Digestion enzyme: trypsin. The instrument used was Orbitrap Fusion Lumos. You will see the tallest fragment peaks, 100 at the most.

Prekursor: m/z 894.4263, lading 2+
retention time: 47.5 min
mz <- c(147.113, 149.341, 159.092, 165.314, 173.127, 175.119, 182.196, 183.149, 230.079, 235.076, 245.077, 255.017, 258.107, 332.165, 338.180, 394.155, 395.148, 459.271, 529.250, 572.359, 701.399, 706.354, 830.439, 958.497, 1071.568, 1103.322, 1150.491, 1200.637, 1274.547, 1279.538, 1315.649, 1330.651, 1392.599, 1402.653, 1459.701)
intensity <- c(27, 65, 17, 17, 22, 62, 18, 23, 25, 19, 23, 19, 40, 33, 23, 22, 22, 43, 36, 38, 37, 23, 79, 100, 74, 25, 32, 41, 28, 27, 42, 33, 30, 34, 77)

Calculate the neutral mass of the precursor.
1786.838 Da, which is the difference m/z − 1.00728 multiplied by 2.

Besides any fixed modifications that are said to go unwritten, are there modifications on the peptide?
No, none.

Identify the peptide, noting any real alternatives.
EGAAGSDEIQEEIANVR
Conf.: very strong

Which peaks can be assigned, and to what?
175.119 y_1, 459.271 y_4, 572.359 y_5, 701.399 y_6, 830.439 y_7, 958.497 y_8, 1071.568 y_9, 1200.637 y_10, 1315.649 y_11, 1402.653 y_12, 1459.701 y_13, 258.107 b_3, 245.077 internal-DE